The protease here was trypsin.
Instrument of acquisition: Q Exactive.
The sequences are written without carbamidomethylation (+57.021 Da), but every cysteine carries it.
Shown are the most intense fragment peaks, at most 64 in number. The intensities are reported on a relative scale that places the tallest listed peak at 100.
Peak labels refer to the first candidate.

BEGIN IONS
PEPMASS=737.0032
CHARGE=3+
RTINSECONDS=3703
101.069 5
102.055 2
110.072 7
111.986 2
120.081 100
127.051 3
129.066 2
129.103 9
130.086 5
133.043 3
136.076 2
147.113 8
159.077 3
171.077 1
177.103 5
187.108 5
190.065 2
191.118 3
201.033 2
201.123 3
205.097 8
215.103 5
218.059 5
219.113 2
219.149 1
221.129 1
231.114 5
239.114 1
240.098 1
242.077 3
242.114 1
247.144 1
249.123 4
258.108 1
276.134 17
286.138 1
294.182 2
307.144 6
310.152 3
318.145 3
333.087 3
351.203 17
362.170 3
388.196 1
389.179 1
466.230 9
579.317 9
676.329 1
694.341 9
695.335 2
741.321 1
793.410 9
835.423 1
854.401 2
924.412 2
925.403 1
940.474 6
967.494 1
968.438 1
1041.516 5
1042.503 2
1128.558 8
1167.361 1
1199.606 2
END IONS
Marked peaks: 120.08 (imm. F), 129.10 (y1-H2O+), 147.11 (y1+), 110.07 (imm. H), 307.14 (y2+), 218.06 (b2+), 130.09 (y1-NH3+), 101.07 (imm. Q), 333.09 (b3+), 191.12 (internal FA-CO), 201.12 (internal LS), 133.04 (imm. C(cam)), 854.40 (y7+), 219.11 (internal FA), 102.06 (imm. E), 190.07 (a2+), 239.11 (internal TH), 741.32 (y6+), 240.10 (internal EQ-H2O), 258.11 (internal EQ), 967.49 (y8+)
Call: GCDATEQEITHILSFAECK
Probability: 0.90
Monoisotopic mass: 2207.9827 Da
Error: +2.3 ppm
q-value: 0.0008
Protein match: AMP-binding protein (TPE_0470, S6A2U2)
Position in protein: 92-110
Observed mass: 2207.988 Da
Order not shown by the fragments: G1-C2, A4-H11, S14-E17